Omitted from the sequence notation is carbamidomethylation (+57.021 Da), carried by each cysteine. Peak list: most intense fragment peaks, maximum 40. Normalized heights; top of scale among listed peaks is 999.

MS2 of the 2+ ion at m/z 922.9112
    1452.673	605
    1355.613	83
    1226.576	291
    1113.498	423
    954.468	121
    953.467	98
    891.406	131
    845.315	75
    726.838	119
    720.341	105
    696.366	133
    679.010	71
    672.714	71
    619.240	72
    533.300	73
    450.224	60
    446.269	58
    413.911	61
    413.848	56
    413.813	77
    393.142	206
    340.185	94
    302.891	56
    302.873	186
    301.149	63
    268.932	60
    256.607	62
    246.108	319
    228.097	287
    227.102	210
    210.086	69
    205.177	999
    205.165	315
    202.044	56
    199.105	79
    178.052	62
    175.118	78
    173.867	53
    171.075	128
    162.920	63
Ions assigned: 175.12 = y1 +R, 446.27 = y4 +GTL, 533.30 = y5 +S, 696.37 = y6 +Y, 953.47 = y8 +QE, 1113.50 = y9 +C, 1226.58 = y10 +I, 1355.61 = y11 +E, 1452.67 = y12 +P, 726.84 = y12^2+, 246.11 = b3 +TSG, 393.14 = b4 +M[+15.9949], 619.24 = b6 +PE, 171.08 = b2-18, 228.10 = b3-18, 199.11 = PE-28 internal, 227.10 = PE internal, 340.19 = PEI internal
Leading candidate: TSGM[+15.9949]PEICQEYSGTLR
Probability correct: 0.99
PTMs: oxidation on M4
Precursor mass error: -0.1 ppm
Intensity explained: 54%
Bonds covered: 10 of 15
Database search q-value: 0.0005
Organism: Homo sapiens
Residues whose order the peaks leave open: T1-G3, Q9-E10, G13-L15

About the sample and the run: The sample was taken from Mus musculus. Experimental condition: treatment: anti-DBT antibody pull-down. The enzyme used for digestion was trypsin. Precursors were fragmented using HCD; instrument: Q Exactive.